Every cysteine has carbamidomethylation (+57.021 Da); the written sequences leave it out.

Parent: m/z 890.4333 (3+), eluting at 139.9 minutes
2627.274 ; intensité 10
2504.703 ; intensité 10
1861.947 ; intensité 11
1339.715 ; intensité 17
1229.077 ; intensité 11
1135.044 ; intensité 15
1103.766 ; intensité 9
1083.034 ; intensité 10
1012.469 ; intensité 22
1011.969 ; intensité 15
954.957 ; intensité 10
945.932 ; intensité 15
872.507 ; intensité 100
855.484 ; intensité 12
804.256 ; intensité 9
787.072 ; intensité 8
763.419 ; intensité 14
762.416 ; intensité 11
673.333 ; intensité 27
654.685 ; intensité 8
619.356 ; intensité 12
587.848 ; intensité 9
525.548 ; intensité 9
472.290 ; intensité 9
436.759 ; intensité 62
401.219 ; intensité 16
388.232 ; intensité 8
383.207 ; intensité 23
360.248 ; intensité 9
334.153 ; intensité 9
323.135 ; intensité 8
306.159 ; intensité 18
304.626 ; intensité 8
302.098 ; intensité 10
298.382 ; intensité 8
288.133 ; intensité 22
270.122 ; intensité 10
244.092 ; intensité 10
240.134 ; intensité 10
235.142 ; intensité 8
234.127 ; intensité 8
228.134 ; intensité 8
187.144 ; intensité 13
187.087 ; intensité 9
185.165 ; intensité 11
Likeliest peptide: LTWFVDQGYVDGWDDPRFPTVR (0.90)
Modifications: none | Chemical formula: C125H173N31O35 | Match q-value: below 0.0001 | Precursor neutral mass: 2668.278 Da | Order taken from the database: L1-W3, F4-V5, D6-D11, G12-D15, P19-R22
Peaks accounted for:
2627.274 ; intensité 10 "?"
2504.703 ; intensité 10 "?"
1861.947 ; intensité 11 "?"
1339.715 ; intensité 17 "?"
1229.077 ; intensité 11 "?"
1135.044 ; intensité 15 "y19++"
1103.766 ; intensité 9 "?"
1083.034 ; intensité 10 "?"
1012.469 ; intensité 22 "y17++ 13C"
1011.969 ; intensité 15 "y17++"
954.957 ; intensité 10 "?"
945.932 ; intensité 15 "y16-NH3++"
872.507 ; intensité 100 "y7"
855.484 ; intensité 12 "y7-NH3"
804.256 ; intensité 9 "?"
787.072 ; intensité 8 "?"
763.419 ; intensité 14 "?"
762.416 ; intensité 11 "?"
673.333 ; intensité 27 "y11++"
654.685 ; intensité 8 "?"
619.356 ; intensité 12 "y5"
587.848 ; intensité 9 "?"
525.548 ; intensité 9 "?"
472.290 ; intensité 9 "y4"
436.759 ; intensité 62 "y7++"
401.219 ; intensité 16 "b3"
388.232 ; intensité 8 "y6++"
383.207 ; intensité 23 "b3-H2O"
360.248 ; intensité 9 "?"
334.153 ; intensité 9 "internal-WF"
323.135 ; intensité 8 "?"
306.159 ; intensité 18 "internal-WF-CO"
304.626 ; intensité 8 "?"
302.098 ; intensité 10 "?"
298.382 ; intensité 8 "?"
288.133 ; intensité 22 "internal-TW"
270.122 ; intensité 10 "internal-TW-H2O"
244.092 ; intensité 10 "internal-DQ"
240.134 ; intensité 10 "?"
235.142 ; intensité 8 "?"
234.127 ; intensité 8 "?"
228.134 ; intensité 8 "y4-NH3++"
187.144 ; intensité 13 "a2"
187.087 ; intensité 9 "?"
185.165 ; intensité 11 "?"

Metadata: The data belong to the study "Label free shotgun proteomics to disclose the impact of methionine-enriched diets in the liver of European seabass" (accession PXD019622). The analysed material came from Dicentrarchus labrax. Conditions of this sample: material: liver; time: 85 days of feeding. The digesting enzyme was trypsin. What were the spectra measured on? Q Exactive.